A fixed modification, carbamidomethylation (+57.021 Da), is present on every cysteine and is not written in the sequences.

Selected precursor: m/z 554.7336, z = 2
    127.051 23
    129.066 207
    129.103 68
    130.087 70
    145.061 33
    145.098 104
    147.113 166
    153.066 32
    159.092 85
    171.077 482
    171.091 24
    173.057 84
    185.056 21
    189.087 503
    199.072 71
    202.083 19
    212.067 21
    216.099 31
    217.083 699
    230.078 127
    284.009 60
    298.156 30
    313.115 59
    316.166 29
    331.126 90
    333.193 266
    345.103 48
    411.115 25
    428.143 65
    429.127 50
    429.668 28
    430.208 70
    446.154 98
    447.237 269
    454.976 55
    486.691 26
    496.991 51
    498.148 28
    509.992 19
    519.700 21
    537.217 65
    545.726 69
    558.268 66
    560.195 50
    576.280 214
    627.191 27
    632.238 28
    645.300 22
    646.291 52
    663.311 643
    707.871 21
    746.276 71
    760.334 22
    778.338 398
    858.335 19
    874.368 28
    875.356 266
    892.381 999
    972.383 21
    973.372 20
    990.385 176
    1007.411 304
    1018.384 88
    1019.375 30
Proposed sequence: TDNDSENWK 0.99
Modifications: none
Backbone bonds with an ion: 8 of 8
Protein match: L-lactate dehydrogenase B chain (LDHB, P07195)
Residues: 221-229
Protein's organism: Homo sapiens
Observed mass: 1107.453 Da
Peaks accounted for: 147.113 = y1 +K | 333.193 = y2 +W | 447.237 = y3 +N | 576.280 = y4 +E | 663.311 = y5 +S | 778.338 = y6 +D | 892.381 = y7 +N | 1007.411 = y8 +D | 217.083 = b2 +TD | 331.126 = b3 +N | 446.154 = b4 +D | 129.103 = y1-H2O | 130.087 = y1-NH3 | 316.166 = y2-NH3 | 430.208 = y3-NH3 | 558.268 = y4-H2O | 645.300 = y5-H2O | 646.291 = y5-NH3 | 760.334 = y6-H2O | 874.368 = y7-H2O | 875.356 = y7-NH3 | 990.385 = y8-NH3 | 199.072 = b2-H2O | 313.115 = b3-H2O | 428.143 = b4-H2O | 429.127 = b4-NH3 | 189.087 = a2 | 545.726 = prec-H2O²⁺ | 202.083 = int. DN-CO | 230.078 = int. DN | 345.103 = int. DND | 159.092 = imm. W

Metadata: Organism of origin: Homo sapiens. Precursors were fragmented using HCD.